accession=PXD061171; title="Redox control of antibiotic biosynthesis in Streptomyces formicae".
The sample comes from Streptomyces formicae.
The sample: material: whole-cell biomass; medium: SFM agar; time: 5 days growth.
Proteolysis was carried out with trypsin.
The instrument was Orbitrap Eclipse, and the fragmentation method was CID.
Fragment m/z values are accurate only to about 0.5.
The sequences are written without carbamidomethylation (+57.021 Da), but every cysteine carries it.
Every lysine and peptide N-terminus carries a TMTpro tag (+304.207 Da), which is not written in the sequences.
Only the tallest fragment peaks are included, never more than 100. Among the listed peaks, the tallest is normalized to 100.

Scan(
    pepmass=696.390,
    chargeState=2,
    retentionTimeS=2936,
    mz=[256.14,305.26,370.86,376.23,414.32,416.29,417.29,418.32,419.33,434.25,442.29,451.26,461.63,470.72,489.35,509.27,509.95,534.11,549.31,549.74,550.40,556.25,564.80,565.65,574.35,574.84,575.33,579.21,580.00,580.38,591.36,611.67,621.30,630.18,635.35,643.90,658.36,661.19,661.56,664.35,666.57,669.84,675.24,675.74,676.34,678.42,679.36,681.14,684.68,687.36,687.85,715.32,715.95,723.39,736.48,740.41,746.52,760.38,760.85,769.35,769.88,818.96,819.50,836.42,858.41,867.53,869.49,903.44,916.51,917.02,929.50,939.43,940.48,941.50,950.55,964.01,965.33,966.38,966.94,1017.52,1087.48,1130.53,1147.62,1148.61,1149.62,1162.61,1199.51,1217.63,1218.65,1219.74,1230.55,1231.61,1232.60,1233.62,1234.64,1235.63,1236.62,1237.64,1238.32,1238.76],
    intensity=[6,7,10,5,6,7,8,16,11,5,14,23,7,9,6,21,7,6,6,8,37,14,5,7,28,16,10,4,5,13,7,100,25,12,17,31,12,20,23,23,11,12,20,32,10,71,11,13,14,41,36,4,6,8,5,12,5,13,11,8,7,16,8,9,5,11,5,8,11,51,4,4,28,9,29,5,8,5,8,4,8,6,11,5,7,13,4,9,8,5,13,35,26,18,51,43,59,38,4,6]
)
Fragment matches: 489.35 is y4, 723.39 is y6, 836.42 is y7, 950.55 is y8, 442.29 is b1, 556.25 is b2, 740.41 is b4, 903.44 is b5, 1017.52 is b6, 1130.53 is b7, 1217.63 is b8, 635.35 is y5-NH3, 819.50 is y7-NH3, 1199.51 is b8-H2O, 414.32 is a1, 687.36 is p-H2O(2+), 1218.65 is b8 M+1
Possible sequences:
1. HNLAYNLSR 90%
Calculated mass: 1390.7642 Da
Intensity explained: 13%
Cleavages seen: 8 of 8
Protein: non-specific serine/threonine protein kinase (KY5_7659, A0A291QMD1)
Residues the ladder does not order: none